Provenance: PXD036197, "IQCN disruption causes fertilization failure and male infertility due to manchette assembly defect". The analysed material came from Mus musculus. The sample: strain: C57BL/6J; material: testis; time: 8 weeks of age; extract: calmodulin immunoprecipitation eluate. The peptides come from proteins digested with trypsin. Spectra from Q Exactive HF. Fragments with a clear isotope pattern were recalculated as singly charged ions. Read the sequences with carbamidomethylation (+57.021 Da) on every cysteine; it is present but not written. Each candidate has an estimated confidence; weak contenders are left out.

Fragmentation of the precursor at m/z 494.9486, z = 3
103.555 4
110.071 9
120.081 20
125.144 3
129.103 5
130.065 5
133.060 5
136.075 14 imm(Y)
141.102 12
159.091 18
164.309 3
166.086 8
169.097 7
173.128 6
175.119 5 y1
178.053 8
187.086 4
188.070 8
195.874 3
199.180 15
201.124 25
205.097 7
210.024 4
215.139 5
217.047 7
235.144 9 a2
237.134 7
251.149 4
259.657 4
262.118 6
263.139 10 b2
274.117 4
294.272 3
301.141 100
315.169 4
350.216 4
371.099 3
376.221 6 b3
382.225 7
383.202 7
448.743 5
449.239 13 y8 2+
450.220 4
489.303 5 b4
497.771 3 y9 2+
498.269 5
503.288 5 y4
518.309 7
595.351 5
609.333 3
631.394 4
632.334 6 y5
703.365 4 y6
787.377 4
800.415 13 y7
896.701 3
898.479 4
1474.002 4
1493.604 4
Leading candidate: VYILPPPAEQLSR (confident)
PTMs: none | Mass error: -0.2 ppm | Share of listed intensity explained: 19% | Bond coverage: 9 of 12 | Precursor neutral mass: 1481.824 Da | Peptide ends: one end was not made by the enzyme | Order not shown by the fragments: V1-Y2, Q10-S12